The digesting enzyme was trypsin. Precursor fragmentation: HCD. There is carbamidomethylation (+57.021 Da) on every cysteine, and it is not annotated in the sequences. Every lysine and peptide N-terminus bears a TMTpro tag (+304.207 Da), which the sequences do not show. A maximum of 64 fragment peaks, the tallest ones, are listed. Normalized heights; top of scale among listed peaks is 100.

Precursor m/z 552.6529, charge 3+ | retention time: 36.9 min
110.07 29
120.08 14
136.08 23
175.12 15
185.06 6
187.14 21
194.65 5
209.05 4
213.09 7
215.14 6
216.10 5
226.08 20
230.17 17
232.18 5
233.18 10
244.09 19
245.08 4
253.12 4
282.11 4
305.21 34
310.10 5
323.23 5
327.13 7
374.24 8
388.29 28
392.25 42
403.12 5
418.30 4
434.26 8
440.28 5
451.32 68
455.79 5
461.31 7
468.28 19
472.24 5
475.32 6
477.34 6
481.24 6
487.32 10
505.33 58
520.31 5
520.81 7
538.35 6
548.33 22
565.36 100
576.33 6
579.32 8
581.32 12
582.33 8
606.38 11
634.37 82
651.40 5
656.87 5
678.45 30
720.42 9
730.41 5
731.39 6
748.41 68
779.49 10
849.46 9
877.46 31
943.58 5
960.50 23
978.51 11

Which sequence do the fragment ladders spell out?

The 3+ precursor at m/z 552.6529 corresponds to a neutral mass of 1654.937 Da.

For the y series, read from the C-terminus and start from water plus a proton (19.018):
y1 451.32: +432.30 = K(+304.21)
y2 565.36: +114.04 = N
y3 678.45: +113.09 = L/I
y4 779.49: +101.04 = T
How far from the last y ion to MH+? 876.45 = an open gap

b ladder (N-terminus first), start = proton (1.007):
b1 392.25: +391.24 = S with the terminal +304.21
b2 505.33: +113.08 = L/I
b3 634.37: +129.04 = E
b4 748.41: +114.04 = N
b5 877.46: +129.05 = E
b6 978.51: +101.05 = T
The whole peptide (MH+ - H2O) lies 659.42 above the last b ion, matching an open gap

The peptide SLENETLNK is the match, with a theoretical mass of 1654.939 Da. The masses do not tell L from I, so that choice is not read from the ladders.

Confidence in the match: confident
Fragment ions:
- y2, 565.36
- b3, 634.37
- y1, 451.32
- b4, 748.41
- b2, 505.33
- b1, 392.25
- tag ion, 305.21
- b5, 877.46
- y3, 678.45
- b6-H2O, 960.50
- y2-NH3, 548.33
- int. TL-CO, 187.14
- int. EN-H2O, 226.08
- int. EN, 244.09
- b6, 978.51
- a3, 606.38
- y4, 779.49
- b2-H2O, 487.32
- a5, 849.46
- a4, 720.42
- a2, 477.34
- int. TL, 215.14
- b4-NH3, 731.39
- b4-H2O, 730.41
- int. EN-CO, 216.10